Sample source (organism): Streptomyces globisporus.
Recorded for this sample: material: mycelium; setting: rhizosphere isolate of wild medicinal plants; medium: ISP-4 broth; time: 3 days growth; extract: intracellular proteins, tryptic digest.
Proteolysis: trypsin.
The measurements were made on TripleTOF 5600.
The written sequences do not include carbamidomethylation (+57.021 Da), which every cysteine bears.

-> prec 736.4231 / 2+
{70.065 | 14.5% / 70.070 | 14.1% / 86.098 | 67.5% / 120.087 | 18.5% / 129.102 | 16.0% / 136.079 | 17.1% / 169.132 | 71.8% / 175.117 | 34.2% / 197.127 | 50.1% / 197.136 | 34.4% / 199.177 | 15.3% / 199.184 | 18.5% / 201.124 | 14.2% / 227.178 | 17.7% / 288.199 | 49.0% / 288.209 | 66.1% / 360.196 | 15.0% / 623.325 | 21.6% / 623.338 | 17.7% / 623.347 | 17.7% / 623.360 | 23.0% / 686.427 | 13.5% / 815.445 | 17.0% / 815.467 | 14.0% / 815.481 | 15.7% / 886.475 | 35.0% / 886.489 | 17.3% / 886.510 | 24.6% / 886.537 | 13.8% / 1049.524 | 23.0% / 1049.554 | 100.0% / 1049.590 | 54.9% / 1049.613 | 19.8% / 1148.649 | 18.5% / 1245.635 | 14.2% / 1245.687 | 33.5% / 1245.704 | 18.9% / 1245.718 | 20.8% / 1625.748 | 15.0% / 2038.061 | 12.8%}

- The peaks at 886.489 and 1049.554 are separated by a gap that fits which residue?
  For a gap of 163.065, the match is tyrosine (Y), with residue mass 163.063.

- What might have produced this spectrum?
    LLPVYAEVLADLR	99%

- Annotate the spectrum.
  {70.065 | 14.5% [imm(P)] / 70.070 | 14.1% [none] / 86.098 | 67.5% [imm(L/I)] / 120.087 | 18.5% [none] / 129.102 | 16.0% [none] / 136.079 | 17.1% [none] / 169.132 | 71.8% [none] / 175.117 | 34.2% [y1] / 197.127 | 50.1% [none] / 197.136 | 34.4% [none] / 199.177 | 15.3% [a2] / 199.184 | 18.5% [none] / 201.124 | 14.2% [none] / 227.178 | 17.7% [b2] / 288.199 | 49.0% [y2] / 288.209 | 66.1% [none] / 360.196 | 15.0% [none] / 623.325 | 21.6% [none] / 623.338 | 17.7% [none] / 623.347 | 17.7% [y11++] / 623.360 | 23.0% [none] / 686.427 | 13.5% [y6] / 815.445 | 17.0% [none] / 815.467 | 14.0% [y7] / 815.481 | 15.7% [none] / 886.475 | 35.0% [none] / 886.489 | 17.3% [y8] / 886.510 | 24.6% [none] / 886.537 | 13.8% [none] / 1049.524 | 23.0% [none] / 1049.554 | 100.0% [y9] / 1049.590 | 54.9% [none] / 1049.613 | 19.8% [none] / 1148.649 | 18.5% [y10] / 1245.635 | 14.2% [none] / 1245.687 | 33.5% [y11] / 1245.704 | 18.9% [none] / 1245.718 | 20.8% [none] / 1625.748 | 15.0% [none] / 2038.061 | 12.8% [none]}